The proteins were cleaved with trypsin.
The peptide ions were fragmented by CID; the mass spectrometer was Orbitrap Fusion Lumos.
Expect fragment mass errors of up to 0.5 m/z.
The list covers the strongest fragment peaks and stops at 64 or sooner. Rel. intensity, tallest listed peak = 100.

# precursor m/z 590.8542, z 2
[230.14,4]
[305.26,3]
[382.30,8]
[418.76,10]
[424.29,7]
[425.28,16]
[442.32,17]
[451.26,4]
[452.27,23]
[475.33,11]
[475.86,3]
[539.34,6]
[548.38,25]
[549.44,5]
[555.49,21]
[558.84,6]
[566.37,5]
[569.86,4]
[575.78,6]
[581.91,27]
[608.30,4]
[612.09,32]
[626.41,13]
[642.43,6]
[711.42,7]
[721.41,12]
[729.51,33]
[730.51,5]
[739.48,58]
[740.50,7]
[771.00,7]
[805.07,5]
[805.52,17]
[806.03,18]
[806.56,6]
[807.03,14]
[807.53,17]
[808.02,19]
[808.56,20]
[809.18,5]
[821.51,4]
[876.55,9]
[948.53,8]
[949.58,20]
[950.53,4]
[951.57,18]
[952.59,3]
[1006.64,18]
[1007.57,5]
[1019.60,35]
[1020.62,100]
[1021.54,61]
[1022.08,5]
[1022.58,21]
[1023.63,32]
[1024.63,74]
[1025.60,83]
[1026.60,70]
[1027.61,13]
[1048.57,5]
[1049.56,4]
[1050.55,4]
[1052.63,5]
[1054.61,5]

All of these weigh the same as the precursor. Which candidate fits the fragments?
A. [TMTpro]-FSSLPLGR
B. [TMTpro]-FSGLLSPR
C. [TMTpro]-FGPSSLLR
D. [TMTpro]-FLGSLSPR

Answer: A
Matching b and y ions: 10 for A, 5 for B, 4 for C and 4 for D.

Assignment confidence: 99%
Fragment matches: b4 739.48; y7 729.51; prec-H2O 2+ 581.91; b1 452.27; y5 555.49; a5 808.56; b6 949.58; b7 1006.64; y4 442.32; y4-NH3 425.28; b3 626.41; b4-H2O 721.41; b4 iso1 740.50; y7-H2O 711.42; y6 642.43; b2 539.34; b7 iso1 1007.57; y7 iso1 730.51; b6 iso1 950.53; b3-H2O 608.30